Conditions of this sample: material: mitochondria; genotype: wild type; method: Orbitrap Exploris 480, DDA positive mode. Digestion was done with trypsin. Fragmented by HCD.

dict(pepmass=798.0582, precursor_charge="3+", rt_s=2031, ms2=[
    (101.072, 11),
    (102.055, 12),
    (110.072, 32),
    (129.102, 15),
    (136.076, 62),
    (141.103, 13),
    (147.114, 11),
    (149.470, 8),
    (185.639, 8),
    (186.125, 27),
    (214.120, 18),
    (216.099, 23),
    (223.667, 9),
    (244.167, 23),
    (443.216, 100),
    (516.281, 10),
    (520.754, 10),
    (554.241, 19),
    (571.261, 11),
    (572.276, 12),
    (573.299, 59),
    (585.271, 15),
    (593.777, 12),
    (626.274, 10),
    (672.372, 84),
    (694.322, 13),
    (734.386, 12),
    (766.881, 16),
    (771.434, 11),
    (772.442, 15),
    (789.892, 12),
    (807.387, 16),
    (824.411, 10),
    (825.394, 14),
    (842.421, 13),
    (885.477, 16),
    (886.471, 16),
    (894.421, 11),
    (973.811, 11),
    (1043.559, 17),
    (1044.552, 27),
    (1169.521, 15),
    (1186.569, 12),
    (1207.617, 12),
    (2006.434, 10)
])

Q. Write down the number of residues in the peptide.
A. Its length is 23 residues.

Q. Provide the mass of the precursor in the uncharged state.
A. Neutral mass = 3 × (m/z − 1.00728) = 2391.153 Da.

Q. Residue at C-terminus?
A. K, lysine.

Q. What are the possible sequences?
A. QGTFHASISQEYGTNVVGGTNPK [near certain, 99%]

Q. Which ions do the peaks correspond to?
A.
m/z 101.072: a1
m/z 102.055: Imm-E
m/z 110.072: Imm-H
m/z 129.102: y1-H2O
m/z 136.076: Imm-Y
m/z 147.114: y1
m/z 186.125: int. NV-CO
m/z 214.120: int. NV
m/z 216.099: int. SQ
m/z 244.167: y2
m/z 516.281: y5
m/z 520.754: b10-NH3^2
m/z 554.241: b5-NH3
m/z 571.261: b5
m/z 573.299: y6
m/z 585.271: b11-NH3^2
m/z 593.777: b11^2
m/z 672.372: y7
m/z 766.881: y15-H2O^2
m/z 771.434: y8
m/z 824.411: b8-H2O
m/z 825.394: b8-NH3
m/z 842.421: b8
m/z 885.477: y9
m/z 1043.559: y11
m/z 1169.521: b11-NH3
m/z 1186.569: b11

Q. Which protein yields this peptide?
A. Succinate--CoA ligase [ADP-forming] subunit alpha, mitochondrial (LSC1, P53598), residues 48 to 70.

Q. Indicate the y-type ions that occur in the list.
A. y1, y2, y5, y6, y7, y8, y9 and y11.